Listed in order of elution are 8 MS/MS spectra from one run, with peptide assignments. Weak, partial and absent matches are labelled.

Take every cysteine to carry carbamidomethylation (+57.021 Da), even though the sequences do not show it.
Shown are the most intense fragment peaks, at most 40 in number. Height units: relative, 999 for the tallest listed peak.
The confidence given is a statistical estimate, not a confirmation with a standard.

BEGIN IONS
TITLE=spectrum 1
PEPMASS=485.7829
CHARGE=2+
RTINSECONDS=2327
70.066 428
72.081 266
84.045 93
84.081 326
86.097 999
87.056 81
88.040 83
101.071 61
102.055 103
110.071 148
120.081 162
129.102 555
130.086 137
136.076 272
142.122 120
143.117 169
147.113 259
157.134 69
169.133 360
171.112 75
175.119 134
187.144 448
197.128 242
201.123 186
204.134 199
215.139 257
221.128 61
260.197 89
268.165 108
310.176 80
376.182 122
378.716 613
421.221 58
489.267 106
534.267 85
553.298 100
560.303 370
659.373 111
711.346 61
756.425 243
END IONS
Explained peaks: imm(P) (70.066) | imm(V) (72.081) | imm(K-17) (84.081) | imm(L/I) (86.097) | y1-18 (129.102) | y1-17 (130.086) | int VA-28 (143.117) | y1 (147.113) | int VA (171.112) | a2 (187.144) | b2-18 (197.128) | y2 (204.134) | b2 (215.139) | int PVA (268.165) | y4 (376.182) | y8^2 (378.716) | y5 (489.267) | int PVALGN[+0.9840] (553.298) | y6 (560.303) | y7 (659.373) | y8 (756.425)
Possible identities:
  ITPVALGN[+0.9840]GK (98%)

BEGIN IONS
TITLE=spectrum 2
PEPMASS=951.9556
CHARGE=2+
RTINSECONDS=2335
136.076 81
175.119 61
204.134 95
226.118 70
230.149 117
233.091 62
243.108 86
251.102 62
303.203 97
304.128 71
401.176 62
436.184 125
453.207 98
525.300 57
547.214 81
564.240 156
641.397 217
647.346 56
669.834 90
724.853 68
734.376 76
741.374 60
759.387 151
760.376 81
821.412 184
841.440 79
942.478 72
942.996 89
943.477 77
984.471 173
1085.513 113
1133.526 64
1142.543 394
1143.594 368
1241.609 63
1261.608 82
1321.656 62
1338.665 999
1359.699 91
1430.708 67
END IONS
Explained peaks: imm(Y) (136.076) | y1 (175.119) | int QP (226.118) | b2-18 (233.091) | int NQ (243.108) | b2 (251.102) | b3-18 (304.128) | int SANQ (401.176) | b4 (436.184) | b5-17 (547.214) | b5 (564.240) | y7 (647.346) | y14^2 (669.834) | y15-18^2 (724.853) | y8 (734.376) | y9 (821.412) | y10 (984.471) | y11 (1085.513) | y12 (1142.543) | y13 (1241.609) | y14 (1338.665)
Possible identities:
  YSANQPVGTYSSGSASGIR with an M+1 precursor (99%)

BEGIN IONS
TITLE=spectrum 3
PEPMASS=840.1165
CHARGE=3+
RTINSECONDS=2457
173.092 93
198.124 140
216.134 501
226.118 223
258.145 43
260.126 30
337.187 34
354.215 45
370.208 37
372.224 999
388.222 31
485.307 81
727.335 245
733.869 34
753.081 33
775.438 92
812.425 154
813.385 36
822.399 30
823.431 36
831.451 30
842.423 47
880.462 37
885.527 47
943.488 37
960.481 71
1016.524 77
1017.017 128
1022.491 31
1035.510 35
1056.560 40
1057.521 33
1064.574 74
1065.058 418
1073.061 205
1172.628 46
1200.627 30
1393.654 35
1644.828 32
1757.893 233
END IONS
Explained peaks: b2 (173.092) | int PQ-28 (198.124) | int SK (216.134) | int PQ (226.118) | y2-17 (258.145) | b3 (260.126) | y3-18 (354.215) | b4-18 (370.208) | y3 (372.224) | b4 (388.222) | y4 (485.307) | y19^3 (753.081) | b8 (842.423) | y7 (885.527) | b9 (943.488) | b18^2 (1016.524) | b18^2+i (1017.017) | y18-17^2 (1056.560) | y18^2 (1065.058) | b19^2 (1073.061) | y20^2 (1172.628) | b11 (1200.627)
Possible identities:
  TASKPIEDTKETSDKWTLIPQK with an M+2 precursor (90%)

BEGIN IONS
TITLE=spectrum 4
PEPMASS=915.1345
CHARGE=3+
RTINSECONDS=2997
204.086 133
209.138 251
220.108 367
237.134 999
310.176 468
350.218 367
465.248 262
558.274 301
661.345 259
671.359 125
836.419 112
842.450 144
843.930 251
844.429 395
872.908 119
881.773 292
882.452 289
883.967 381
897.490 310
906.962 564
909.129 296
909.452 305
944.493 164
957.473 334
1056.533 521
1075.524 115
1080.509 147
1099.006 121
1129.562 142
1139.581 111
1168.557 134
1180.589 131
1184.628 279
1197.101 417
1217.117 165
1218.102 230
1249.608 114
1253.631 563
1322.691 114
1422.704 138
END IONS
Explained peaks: a2 (209.138) | b2 (237.134) | y2 (310.176) | b3 (350.218) | b4 (465.248) | y11^2 (661.345) | b7 (836.419) | y7 (842.450) | b14^2 (843.930) | b14^2+i (844.429) | y22^3 (881.773) | precursor-17^3 (909.129) | y8 (957.473) | y9 (1056.533) | y18^2 (1075.524) | y19^2 (1139.581) | y10 (1184.628) | y20^2 (1197.101) | b21^2 (1217.117) | y21^2 (1253.631)
Possible identities:
  VHLDKNEQTNIEHKVDTFANVYK with an M+1 precursor (99%)

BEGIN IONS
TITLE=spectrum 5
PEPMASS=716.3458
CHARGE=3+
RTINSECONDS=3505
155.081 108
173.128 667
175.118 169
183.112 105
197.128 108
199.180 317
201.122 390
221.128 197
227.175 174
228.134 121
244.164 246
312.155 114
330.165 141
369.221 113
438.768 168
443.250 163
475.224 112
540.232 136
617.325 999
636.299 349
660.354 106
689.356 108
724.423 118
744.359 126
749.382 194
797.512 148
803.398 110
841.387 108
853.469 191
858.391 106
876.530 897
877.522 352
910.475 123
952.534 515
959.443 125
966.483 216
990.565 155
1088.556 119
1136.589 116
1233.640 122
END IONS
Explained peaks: a2 (221.128)
Possible identities:
  TFN[+0.9840]CGIGGILLCSPEHKDK (50%)

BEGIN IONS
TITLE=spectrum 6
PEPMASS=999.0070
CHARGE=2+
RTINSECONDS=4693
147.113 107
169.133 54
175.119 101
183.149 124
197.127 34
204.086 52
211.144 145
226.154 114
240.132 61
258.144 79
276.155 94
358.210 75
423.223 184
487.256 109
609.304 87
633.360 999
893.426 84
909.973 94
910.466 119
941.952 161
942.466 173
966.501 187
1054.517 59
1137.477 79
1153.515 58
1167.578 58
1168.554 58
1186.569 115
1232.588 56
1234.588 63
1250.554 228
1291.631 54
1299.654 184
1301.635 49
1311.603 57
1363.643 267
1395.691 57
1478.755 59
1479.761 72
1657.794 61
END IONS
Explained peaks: y1 (147.113) | a2 (183.149) | b2 (211.144) | int PK (226.154) | y2-18 (258.144) | y2 (276.155) | int PLF (358.210) | y3 (423.223) | int PLFE (487.256) | y5 (633.360) | y14^2 (893.426) | y15^2 (941.952) | precursor-64^2 (966.501) | b9 (1137.477) | b10-64 (1186.569) | b10 (1250.554) | b11-64 (1299.654) | b11 (1363.643) | y11 (1395.691)
Possible identities:
  IPKDM[+15.9949]YEDELIPLFEK with an M+1 precursor (99%)

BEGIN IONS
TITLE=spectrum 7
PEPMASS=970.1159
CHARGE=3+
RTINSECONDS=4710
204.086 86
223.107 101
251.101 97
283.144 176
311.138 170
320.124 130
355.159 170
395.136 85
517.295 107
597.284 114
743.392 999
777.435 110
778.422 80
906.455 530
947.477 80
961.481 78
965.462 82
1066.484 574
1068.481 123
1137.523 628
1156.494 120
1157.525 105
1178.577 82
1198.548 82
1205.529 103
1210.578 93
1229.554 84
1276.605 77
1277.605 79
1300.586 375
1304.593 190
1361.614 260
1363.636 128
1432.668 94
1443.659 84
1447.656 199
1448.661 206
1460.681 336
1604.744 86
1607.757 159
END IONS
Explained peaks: a2 (223.107) | b2 (251.101) | int FY-28 (283.144) | int FY (311.138) | b3-18 (320.124) | int PEQ (355.159) | int YAC (395.136) | y4 (517.295) | int PEQLE (597.284) | y6 (743.392) | y7 (906.455) | y8 (1066.484) | y9 (1137.523) | b10 (1205.529) | y21-18^2 (1276.605) | y10 (1300.586) | b11 (1304.593) | b12 (1361.614) | y23-18^2 (1363.636) | b13-17 (1443.659) | y11 (1447.656) | y11+i (1448.661) | b13 (1460.681) | b14 (1607.757)
Possible identities:
  YSSITWTHDNVGVFYACYPEQLEK with an M+1 precursor (90%)

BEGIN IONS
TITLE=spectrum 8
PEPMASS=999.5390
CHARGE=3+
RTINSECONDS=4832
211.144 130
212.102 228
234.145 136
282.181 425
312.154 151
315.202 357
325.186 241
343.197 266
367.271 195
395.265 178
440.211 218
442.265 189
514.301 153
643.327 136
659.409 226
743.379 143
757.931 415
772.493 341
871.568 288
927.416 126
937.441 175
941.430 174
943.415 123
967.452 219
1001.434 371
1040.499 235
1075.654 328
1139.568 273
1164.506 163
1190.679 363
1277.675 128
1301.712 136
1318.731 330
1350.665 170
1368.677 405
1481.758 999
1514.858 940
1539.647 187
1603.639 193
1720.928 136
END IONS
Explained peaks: int IP (211.144) | b3-18 (212.102) | int AIP (282.181) | a4 (315.202) | b4-18 (325.186) | b4 (343.197) | int PVQD (440.211) | b5 (442.265) | y6 (659.409) | y14^2 (757.931) | y7 (772.493) | y8 (871.568) | y10 (1075.654) | y11 (1190.679) | y25^2 (1277.675) | y12-17 (1301.712) | y12 (1318.731) | b15-18 (1350.665) | b15 (1368.677) | b16 (1481.758) | y14 (1514.858)
Possible identities:
  ATGIVVDSGATHTSAIPVQDGFVLTQAIVK with an M+1 precursor (90%)

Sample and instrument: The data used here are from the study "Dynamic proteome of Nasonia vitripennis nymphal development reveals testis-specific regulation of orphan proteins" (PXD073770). The sample is from Nasonia vitripennis. enzyme=trypsin. Measured on Q Exactive HF.